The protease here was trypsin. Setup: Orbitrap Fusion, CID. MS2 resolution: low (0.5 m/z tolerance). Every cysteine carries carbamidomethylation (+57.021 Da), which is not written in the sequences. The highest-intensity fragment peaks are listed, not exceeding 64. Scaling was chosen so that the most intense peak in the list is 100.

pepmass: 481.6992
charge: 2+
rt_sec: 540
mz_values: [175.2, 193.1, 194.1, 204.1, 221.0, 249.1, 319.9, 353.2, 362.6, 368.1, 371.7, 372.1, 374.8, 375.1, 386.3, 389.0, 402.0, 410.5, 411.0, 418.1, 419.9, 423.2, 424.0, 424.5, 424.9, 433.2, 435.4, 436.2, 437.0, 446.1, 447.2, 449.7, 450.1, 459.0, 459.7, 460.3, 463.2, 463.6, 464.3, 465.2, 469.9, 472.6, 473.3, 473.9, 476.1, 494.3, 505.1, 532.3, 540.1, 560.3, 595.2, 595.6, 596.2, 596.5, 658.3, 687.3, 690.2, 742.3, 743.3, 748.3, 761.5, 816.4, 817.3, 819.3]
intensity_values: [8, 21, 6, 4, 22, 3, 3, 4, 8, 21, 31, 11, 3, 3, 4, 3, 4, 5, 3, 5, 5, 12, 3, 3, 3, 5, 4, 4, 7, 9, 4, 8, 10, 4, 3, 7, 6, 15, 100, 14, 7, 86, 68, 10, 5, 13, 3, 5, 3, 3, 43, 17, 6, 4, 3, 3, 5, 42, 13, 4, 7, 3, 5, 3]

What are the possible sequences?
1. GYM(+15.99)TAM(+15.99)EK, high

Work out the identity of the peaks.
193.1 = a2; 221.0 = b2; 362.6 = y6-H2O^2+; 368.1 = b3; 371.7 = y6^2+; 423.2 = y3; 472.6 = parent-H2O^2+; 476.1 = y4-H2O; 494.3 = y4; 540.1 = b5; 595.2 = y5; 687.3 = b6; 742.3 = y6; 743.3 = y6 13C; 816.4 = b7

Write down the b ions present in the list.
b2, b3, b5, b6 and b7.

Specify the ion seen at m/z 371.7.
m/z 371.7 is identified as y6^2+, representing the last 6 residues (MTAMEK), charge 2+.

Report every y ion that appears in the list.
y3, y4, y5 and y6.

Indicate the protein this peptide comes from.
Acetohydroxy-acid reductoisomerase (AB1Y20_017061, A0AB34I7U5), residues 483 to 490.